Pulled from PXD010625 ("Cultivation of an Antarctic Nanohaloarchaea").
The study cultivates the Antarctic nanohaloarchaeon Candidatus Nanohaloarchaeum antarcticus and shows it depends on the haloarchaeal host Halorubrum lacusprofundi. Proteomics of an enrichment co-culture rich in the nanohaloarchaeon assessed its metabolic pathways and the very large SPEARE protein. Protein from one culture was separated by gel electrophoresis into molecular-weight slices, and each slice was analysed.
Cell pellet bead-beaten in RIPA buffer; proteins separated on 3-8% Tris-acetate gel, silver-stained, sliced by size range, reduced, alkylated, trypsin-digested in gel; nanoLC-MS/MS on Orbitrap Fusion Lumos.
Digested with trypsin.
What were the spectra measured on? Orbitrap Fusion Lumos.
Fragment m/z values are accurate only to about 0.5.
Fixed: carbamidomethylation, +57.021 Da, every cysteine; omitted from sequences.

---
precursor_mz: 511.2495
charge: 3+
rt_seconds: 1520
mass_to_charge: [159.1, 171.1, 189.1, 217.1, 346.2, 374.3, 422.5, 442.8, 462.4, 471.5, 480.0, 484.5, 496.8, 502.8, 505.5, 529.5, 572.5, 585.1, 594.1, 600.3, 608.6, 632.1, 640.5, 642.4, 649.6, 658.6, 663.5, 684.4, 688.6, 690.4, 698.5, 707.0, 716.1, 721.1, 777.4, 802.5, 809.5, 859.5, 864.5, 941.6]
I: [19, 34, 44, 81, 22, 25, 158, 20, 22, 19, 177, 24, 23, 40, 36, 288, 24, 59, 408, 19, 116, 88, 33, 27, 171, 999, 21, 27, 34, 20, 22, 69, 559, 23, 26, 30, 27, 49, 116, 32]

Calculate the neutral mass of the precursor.
M = (m/z − 1.00728) × 3 = 1530.727 Da.

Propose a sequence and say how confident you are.
TDEEVDAIREAQR
Certainty: very high, 99%

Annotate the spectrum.
189.1 -> a2; 217.1 -> b2; 346.2 -> b3; 374.3 -> y3; 422.5 -> y7++; 480.0 -> y8++; 505.5 -> precursor-H2O+++; 529.5 -> y9++; 594.1 -> y10++; 642.4 -> y5-NH3; 649.6 -> y11-H2O++; 658.6 -> y11++; 716.1 -> y12++

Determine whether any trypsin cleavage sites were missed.
missed=1; after R9.

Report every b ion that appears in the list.
b2 and b3.

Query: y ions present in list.
y3, y7, y8, y9, y10, y11 and y12.

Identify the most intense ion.
m/z 658.6: y11++, the last 11 residues (EEVDAIREAQR), charge 2+.